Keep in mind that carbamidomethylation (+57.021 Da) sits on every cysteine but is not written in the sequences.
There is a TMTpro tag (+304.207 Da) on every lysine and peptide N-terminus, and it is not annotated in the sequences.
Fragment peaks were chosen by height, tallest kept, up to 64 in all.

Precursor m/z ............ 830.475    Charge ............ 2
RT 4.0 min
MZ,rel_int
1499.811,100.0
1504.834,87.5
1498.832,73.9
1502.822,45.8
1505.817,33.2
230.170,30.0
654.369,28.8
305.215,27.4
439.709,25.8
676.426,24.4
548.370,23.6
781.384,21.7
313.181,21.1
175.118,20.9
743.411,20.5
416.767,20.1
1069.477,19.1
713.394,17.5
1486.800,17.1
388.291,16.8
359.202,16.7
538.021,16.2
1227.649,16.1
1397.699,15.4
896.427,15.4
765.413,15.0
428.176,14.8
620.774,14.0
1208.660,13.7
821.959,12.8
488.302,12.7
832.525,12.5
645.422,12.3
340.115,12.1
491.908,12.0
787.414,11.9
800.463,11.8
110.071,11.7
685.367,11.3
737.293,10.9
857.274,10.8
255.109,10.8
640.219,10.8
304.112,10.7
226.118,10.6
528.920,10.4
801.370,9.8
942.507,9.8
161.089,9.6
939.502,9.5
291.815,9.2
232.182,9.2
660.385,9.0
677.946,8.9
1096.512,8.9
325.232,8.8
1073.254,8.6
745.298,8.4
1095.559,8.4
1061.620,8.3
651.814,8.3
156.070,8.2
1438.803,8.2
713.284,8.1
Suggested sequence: FFGGDRGAPK - 90%
Mods: only the fixed ones; Formula: C64[13C]14H120N16[15N]4O19; Calculated monoisotopic mass: 1658.9390 Da; Share of listed intensity explained: 14%; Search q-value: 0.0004; Source protein: Myelin basic protein (MBP, P02686); Residues: 178-187; Taxon: Homo sapiens; Neutral mass: 1658.935 Da; Order taken from the database: F2-G4, G7-A8, P9-K10
What each peak is: tag ion 305.215; y5++ 416.767; y2+ 548.370; y4+ 676.426; b4+ 713.394; p-NH3++ 821.959; y5+ 832.525; b8-NH3+ 1095.559; y9+ 1208.660

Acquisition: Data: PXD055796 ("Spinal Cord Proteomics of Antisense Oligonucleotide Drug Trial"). The sample analysed here came from Homo sapiens. Recorded for this sample: run type: fraction series; material: spinal cord tissue; extract: high-pH reversed-phase peptide fraction; fraction: 23. Digest: trypsin. Run on Orbitrap Astral, fragmented with HCD.